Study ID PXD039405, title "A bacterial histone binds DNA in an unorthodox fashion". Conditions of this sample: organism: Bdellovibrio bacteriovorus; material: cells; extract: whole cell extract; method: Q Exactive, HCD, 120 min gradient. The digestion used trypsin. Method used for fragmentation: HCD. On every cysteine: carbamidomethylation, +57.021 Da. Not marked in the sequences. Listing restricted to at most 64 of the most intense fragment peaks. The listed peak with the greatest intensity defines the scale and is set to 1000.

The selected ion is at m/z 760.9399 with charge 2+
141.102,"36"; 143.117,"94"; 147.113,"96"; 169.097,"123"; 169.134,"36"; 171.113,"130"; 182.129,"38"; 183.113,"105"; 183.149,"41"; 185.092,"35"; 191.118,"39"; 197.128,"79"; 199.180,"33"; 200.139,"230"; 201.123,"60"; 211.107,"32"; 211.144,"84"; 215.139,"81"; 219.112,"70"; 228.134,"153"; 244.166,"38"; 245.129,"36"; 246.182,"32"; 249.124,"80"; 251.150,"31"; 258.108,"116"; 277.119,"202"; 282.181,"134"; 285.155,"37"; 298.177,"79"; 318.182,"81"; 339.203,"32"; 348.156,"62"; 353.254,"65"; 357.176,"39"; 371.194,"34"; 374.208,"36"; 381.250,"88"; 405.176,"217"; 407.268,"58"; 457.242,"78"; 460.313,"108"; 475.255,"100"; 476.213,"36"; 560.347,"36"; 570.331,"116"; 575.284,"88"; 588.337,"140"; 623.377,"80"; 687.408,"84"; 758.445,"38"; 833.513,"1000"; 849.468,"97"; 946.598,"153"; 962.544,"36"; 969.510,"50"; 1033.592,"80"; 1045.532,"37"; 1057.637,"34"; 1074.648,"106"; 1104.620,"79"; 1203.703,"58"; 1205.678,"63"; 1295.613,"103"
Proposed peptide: VAFEQLPLYTLVK (0.50); else VAFEQIPLYTLVK (0.50)
The I/L forms fit the peaks equally well.
Neutral mass: 1519.865 Da
Fragment matches (best match):
m/z 833.51: y7
m/z 405.18: FEQ internal
m/z 946.60: y8
m/z 588.34: PLYTL internal
m/z 171.11: b2
m/z 460.31: y4
m/z 1074.65: y9
m/z 475.26: PLYT internal
m/z 147.11: y1
m/z 143.12: a2
m/z 575.28: b5
m/z 687.41: PLYTLV internal
m/z 318.18: b3
m/z 623.38: y5
m/z 348.16: AFE internal
m/z 1203.70: y10
m/z 374.21: PLY internal
m/z 476.21: AFEQ internal
m/z 371.19: EQL internal
m/z 1057.64: y9-NH3
m/z 246.18: y2
m/z 339.20: QLP internal